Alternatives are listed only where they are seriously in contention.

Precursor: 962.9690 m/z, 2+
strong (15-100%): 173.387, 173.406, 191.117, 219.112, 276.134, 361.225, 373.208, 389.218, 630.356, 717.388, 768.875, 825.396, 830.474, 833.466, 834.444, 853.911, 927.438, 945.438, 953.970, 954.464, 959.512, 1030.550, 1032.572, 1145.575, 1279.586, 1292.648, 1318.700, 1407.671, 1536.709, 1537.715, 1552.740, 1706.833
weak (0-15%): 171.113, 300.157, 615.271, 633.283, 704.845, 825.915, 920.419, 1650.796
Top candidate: AFGLEDFDAELSTRPEK
How sure: confident
Modified residues: none | Elemental formula: C85H129N21O30 | Cleavages seen: 14 of 16 | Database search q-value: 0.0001 | Protein's organism: Ferrimicrobium acidiphilum
Interpreted peaks: 171.113 is int GL; 191.117 is a2; 219.112 is b2; 276.134 is b3; 300.157 is int GLE; 361.225 is a4; 373.208 is y3; 389.218 is b4; 615.271 is b6-H2O; 630.356 is y5; 633.283 is b6; 717.388 is y6; 825.396 is b15²⁺; 830.474 is y7; 853.911 is y15²⁺; 927.438 is y16²⁺; 953.970 is p-H2O²⁺; 954.464 is p-NH3²⁺; 959.512 is y8; 1030.550 is y9; 1145.575 is y10; 1292.648 is y11; 1407.671 is y12; 1536.709 is y13; 1537.715 is y13 iso1; 1552.740 is b14; 1706.833 is y15

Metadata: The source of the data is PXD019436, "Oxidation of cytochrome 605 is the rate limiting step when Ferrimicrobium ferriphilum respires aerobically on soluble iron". This sample is of Ferrimicrobium acidiphilum DSM 19497 origin. Recorded for this sample: run type: fraction series; strain: DSM 19497; material: cells; fraction: basic reverse phase fraction 08. Enzyme used for proteolysis: trypsin. Acquisition: HCD on Orbitrap Fusion.